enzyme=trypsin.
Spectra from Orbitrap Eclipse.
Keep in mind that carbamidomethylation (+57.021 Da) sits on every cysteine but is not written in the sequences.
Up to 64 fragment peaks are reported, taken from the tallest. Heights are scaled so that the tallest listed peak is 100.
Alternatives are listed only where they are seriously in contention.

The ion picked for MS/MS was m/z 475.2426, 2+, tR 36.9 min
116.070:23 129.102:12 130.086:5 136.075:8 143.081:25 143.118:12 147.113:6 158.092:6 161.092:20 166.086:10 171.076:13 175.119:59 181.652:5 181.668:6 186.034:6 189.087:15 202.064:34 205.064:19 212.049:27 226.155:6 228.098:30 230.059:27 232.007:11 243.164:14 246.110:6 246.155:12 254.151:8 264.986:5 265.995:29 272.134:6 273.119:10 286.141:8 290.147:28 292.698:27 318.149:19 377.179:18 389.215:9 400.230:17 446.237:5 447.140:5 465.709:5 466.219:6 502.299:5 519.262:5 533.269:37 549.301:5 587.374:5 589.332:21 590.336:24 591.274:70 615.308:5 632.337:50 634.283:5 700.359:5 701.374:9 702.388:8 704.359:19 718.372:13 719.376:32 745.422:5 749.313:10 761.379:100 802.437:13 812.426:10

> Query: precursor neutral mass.
948.471 Da, found by subtracting 1.00728 from the m/z and multiplying the difference by 2.

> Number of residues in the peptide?
Its length is 9 residues.

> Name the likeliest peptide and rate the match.
M[Oxidation]GLVSAEAR
Estimated probability: 0.99

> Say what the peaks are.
{"158.092": "y1-NH3", "175.119": "y1", "205.064": "b2", "246.155": "y2", "254.151": "b3-CH4SO", "318.149": "b3", "446.237": "y4", "533.269": "y5", "615.308": "y6-NH3", "632.337": "y6", "745.422": "y7", "802.437": "y8"}
Further peaks fit a co-eluting peptide: STGLDVSDR, charge 2, m/z 475.23; its peaks: b2 189.087, b3 246.110, y2 290.147, y3 377.179, y5 591.274, y6 704.359, y7 761.379